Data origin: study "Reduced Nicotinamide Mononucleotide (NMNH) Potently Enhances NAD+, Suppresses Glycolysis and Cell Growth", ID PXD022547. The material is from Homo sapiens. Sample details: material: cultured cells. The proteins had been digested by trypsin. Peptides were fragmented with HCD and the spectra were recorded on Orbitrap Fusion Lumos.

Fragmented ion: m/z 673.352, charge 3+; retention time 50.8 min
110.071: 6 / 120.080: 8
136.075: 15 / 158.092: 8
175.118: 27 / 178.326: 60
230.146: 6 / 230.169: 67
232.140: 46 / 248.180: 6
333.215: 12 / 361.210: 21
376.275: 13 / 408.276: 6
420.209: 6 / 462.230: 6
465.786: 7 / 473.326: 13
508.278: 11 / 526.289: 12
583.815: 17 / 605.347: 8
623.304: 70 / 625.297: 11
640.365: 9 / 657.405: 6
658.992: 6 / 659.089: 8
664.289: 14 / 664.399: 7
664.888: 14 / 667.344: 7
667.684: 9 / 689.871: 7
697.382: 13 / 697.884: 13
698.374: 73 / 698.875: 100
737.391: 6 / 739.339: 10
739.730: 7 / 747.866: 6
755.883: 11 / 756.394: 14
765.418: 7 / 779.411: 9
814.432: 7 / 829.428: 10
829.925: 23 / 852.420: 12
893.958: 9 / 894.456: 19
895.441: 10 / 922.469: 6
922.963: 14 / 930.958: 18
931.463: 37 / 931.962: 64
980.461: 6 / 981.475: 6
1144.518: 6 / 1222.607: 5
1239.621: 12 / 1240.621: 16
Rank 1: (+229.16)-MFN(+0.98)GEK(+229.16)INYTEGR
Confidence: confident
Modifications: a TMT 6/10/11-plex tag on the N-terminus, deamidation on N3 and a TMT 6/10/11-plex tag on K6 | Protein match: Glucose-6-phosphate isomerase (GPI, P06744) | Residues: 84-96 | Taxon: Homo sapiens | Precursor neutral mass: 2017.034 Da | Residues the ladder does not order: G4-E5
Fragment matches:
y10++ isotope	698.875
y10++	698.374
b3	623.304
whole tag	230.169
y2	232.140
y1	175.118
b1	361.210
b11++ isotope	894.456
b6++	583.815
Y immonium	136.075
b8++ isotope	697.884
b8++	697.382
y7	852.420
a1	333.215
y11++	755.883
b2	508.278
y5	625.297
y6	739.339
b10++	829.428
precursor-NH3+++	667.684
b7++	640.365
b11++	893.958
y1-NH3	158.092
y8++	605.347
F immonium	120.080
precursor-H2O+++	667.344
b12++	922.469
y4	462.230